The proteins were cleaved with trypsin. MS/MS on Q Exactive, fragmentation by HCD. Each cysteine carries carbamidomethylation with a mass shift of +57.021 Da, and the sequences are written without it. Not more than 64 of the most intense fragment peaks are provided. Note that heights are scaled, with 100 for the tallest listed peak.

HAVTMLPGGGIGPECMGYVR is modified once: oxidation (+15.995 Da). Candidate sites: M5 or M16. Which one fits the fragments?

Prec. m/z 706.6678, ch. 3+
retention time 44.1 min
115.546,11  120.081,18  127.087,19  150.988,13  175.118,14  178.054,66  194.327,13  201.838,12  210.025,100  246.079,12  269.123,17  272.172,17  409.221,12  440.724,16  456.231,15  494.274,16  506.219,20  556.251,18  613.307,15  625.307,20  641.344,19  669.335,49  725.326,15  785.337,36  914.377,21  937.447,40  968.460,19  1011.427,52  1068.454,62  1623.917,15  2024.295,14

HAVTM[+15.9949]LPGGGIGPECMGYVR, with M5 as the site. Localization to M5 is in line with b6 at 669.335, y8 at 1011.427 and y9 at 1068.454; localization to M16 is not.

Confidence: 99%
Identified fragments: 175.118 [y1] | 269.123 [int. PGGG] | 409.221 [b4] | 440.724 [b9(2+)] | 494.274 [y4] | 506.219 [y8(2+)] | 556.251 [b5] | 625.307 [y5] | 641.344 [a6] | 669.335 [b6] | 725.326 [y14(2+)] | 785.337 [y6] | 914.377 [y7] | 937.447 [b10] | 1011.427 [y8] | 1068.454 [y9]